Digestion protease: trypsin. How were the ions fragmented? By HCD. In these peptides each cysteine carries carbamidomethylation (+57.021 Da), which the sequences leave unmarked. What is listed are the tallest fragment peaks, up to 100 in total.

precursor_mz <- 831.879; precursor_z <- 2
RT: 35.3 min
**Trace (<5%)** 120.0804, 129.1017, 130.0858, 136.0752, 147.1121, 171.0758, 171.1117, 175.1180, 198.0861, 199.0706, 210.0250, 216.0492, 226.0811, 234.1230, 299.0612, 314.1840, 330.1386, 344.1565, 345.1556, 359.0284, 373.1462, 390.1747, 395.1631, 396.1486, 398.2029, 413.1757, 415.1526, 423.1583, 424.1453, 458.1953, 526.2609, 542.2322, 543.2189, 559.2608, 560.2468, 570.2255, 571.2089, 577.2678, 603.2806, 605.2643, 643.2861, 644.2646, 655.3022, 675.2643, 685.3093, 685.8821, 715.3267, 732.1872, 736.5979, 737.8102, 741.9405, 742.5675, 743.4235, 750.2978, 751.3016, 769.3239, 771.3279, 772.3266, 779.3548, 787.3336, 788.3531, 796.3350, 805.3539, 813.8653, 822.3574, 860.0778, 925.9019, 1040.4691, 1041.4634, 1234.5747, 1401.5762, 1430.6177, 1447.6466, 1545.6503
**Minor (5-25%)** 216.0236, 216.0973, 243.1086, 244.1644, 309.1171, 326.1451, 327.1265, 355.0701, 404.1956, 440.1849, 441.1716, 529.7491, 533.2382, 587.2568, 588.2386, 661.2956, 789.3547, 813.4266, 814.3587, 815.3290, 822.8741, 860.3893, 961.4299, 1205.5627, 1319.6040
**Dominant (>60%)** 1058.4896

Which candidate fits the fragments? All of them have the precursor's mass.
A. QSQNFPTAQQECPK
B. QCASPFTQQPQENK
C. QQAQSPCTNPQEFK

The peptide is QSQNFPTAQQECPK (A). Count the b and y ions that match: 18 for A, 1 for B and 1 for C.

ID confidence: 99%
Assigned peaks: {"imm(F)": 120.0804, "y1-H2O": 129.1017, "y1-NH3": 130.0858, "y1": 147.1121, "b2-H2O": 198.0861, "b2-NH3": 199.0706, "b2": 216.0973, "QN internal": 243.1086, "y2": 244.1644, "b3-H2O": 326.1451, "b3-NH3": 327.1265, "SQN internal": 330.1386, "b3": 344.1565, "QNF internal": 390.1747, "PTAQ internal": 398.2029, "y3": 404.1956, "b4-H2O": 440.1849, "b4-NH3": 441.1716, "b4": 458.1953, "PTAQQ internal": 526.2609, "y9(2+)": 529.7491, "y4": 533.2382, "a5": 577.2678, "b5-H2O": 587.2568, "b5-NH3": 588.2386, "y10(2+)": 603.2806, "b5": 605.2643, "y5-H2O": 643.2861, "y5-NH3": 644.2646, "PTAQQE internal": 655.3022, "y5": 661.2956, "y12-H2O(2+)": 715.3267, "y6-NH3": 772.3266, "y6": 789.3547, "p-H2O(2+)": 822.8741, "y7": 860.3893, "y8": 961.4299, "y9-H2O": 1040.4691, "y9-NH3": 1041.4634, "y9": 1058.4896, "y10": 1205.5627, "y11": 1319.6040, "b12-H2O": 1401.5762, "y12-NH3": 1430.6177, "y12": 1447.6466}